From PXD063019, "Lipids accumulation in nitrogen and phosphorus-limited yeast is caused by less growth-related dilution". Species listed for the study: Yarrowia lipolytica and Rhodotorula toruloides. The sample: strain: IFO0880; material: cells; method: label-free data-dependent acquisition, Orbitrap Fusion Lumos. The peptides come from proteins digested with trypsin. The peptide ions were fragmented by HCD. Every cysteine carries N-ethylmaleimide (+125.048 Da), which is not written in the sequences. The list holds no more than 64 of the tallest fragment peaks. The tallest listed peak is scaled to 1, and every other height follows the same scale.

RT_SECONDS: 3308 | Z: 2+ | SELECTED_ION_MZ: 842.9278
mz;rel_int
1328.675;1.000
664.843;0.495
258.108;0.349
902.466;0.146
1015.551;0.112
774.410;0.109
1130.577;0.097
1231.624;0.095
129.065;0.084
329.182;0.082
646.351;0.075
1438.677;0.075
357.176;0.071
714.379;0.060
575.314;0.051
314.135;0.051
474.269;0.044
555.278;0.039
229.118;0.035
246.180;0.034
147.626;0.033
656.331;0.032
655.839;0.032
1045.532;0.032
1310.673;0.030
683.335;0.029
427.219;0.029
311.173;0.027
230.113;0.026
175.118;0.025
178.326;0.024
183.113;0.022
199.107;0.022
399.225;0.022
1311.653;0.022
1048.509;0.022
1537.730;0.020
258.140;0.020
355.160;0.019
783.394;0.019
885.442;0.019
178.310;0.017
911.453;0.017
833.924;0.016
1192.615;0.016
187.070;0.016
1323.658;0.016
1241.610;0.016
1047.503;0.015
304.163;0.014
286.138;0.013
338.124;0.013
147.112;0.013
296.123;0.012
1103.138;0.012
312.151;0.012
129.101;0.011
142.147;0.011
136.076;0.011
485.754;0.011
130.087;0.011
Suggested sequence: AGEVPTDLQQATGLER (confidence 0.99)
Modifications: none; Monoisotopic mass: 1683.8428 Da; Matched intensity: 86%; Bond coverage: 13 of 15; Precursor neutral mass: 1683.841 Da
Labelled peaks: 175.12 [y1]; 304.16 [y2]; 474.27 [y4]; 575.31 [y5]; 646.35 [y6]; 774.41 [y7]; 902.47 [y8]; 1015.55 [y9]; 1130.58 [y10]; 1231.62 [y11]; 1328.68 [y12]; 664.84 [y12(2+)]; 714.38 [y13(2+)]; 129.07 [b2]; 258.11 [b3]; 357.18 [b4]; 555.28 [b6]; 783.39 [b8]; 911.45 [b9]; 885.44 [y8-NH3]; 1310.67 [y12-H2O]; 1311.65 [y12-NH3]; 655.84 [y12-H2O(2+)]; 656.33 [y12-NH3(2+)]; 230.11 [a3]; 329.18 [a4]; 833.92 [precursor-H2O(2+)]; 187.07 [int GE]; 199.11 [int PT]; 229.12 [int EV]; 286.14 [int GEV]; 296.12 [int PTD-H2O]; 314.14 [int PTD]; 427.22 [int EVPT]; 683.34 [int PTDLQQ]